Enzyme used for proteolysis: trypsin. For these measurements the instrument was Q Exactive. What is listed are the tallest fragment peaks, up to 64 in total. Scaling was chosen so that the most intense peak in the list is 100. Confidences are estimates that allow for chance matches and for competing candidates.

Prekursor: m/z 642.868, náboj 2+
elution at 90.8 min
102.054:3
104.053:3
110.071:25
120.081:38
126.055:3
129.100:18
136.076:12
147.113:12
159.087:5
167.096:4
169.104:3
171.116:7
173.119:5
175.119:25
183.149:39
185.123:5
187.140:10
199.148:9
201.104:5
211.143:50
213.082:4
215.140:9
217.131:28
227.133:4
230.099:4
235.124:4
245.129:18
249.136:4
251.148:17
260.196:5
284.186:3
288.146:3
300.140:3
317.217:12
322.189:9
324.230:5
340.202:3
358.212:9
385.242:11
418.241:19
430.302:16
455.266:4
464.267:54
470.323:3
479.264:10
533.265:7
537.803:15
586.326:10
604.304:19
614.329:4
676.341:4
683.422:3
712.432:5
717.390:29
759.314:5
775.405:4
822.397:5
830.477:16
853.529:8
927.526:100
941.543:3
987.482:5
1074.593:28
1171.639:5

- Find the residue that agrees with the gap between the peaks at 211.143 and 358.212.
  The residue mass of phenylalanine (F) is 147.068, which matches the gap of 147.069.

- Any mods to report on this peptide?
  No, there is none to report.

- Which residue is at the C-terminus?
  R, that is, arginine.

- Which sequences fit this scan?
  {"LPFPIIADKDR": 0.99}

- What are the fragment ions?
  * 120.081 = imm. F
* 175.119 = y1
* 183.149 = a2
* 211.143 = b2
* 217.131 = int. PF-CO
* 245.129 = int. PF
* 324.230 = int. PII
* 340.202 = b3-H2O
* 358.212 = b3
* 418.241 = y3
* 455.266 = b4
* 464.267 = y8²⁺
* 533.265 = y4
* 537.803 = y9²⁺
* 586.326 = y10²⁺
* 604.304 = y5
* 717.390 = y6
* 830.477 = y7
* 927.526 = y8
* 1074.593 = y9
* 1171.639 = y10

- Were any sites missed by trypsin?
  Number missed: 1, directly after K9.

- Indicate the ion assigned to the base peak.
  The ion y8 gives the peak at m/z 927.526; it corresponds to the last 8 residues (PIIADKDR), charge 1+.

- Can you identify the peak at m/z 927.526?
  The annotation at m/z 927.526 is y8, which stands for the last 8 residues (PIIADKDR), charge 1+.

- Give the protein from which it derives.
  Peroxiredoxin-6 (PRDX6, Q5ZJF4), residues 97 to 107.